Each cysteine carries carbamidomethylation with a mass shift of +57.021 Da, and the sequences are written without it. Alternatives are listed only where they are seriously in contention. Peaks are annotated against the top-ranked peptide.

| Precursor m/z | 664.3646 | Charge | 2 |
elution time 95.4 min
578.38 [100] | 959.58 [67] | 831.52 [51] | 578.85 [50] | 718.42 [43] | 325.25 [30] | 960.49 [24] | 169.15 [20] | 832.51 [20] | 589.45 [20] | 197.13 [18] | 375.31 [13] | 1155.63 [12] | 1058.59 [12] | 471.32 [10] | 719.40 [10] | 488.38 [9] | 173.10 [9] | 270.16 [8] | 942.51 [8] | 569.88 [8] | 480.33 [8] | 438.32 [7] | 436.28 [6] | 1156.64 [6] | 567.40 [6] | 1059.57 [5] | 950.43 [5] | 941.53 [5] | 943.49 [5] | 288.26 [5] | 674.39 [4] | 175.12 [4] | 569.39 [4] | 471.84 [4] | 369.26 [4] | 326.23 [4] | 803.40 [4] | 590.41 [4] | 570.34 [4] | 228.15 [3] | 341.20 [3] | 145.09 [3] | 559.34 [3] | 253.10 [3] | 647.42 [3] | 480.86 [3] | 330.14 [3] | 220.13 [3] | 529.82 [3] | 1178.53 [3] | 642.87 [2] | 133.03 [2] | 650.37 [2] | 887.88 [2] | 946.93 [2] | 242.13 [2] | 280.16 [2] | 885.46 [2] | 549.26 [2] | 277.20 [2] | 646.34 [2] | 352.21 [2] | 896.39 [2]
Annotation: y1 +R 175.12, y2 +I 288.26, y3 +S 375.31, y4 +L 488.38, y5 +T 589.45, y6 +E 718.42, y7 +L 831.52, y8 +Q 959.58, y9 +V 1058.59, y9^2 529.82, y10 +P 1155.63, y10^2 578.38, b1 +[Carbamyl]-E 173.10, b2 +P 270.16, b3 +V 369.26, y8-H2O 941.53, y8-NH3 942.51, a1 145.09, a2 242.13, a3 341.20, y4-NH3 or y8-H2O^2 471.32, y5 iso1 590.41, y6 iso1 719.40, y7 iso1 832.51, y8-NH3 iso1 943.49, y8 iso1 960.49, y9 iso1 1059.57, y10 iso1 1156.64
Suggested sequence: [Carbamyl]-EPVQLETLSIR (0.90)
Molecular formula: C57H98N16O20
Calculated monoisotopic mass: 1326.7143 Da
Precursor mass error: +0.2 ppm
Share of listed intensity explained: 67%
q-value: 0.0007
Neutral mass: 1326.715 Da

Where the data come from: Source species: Homo sapiens. Enzyme: trypsin. Spectra from Orbitrap Fusion Lumos, fragmentation method HCD. Expect fragment mass errors of up to 0.5 m/z.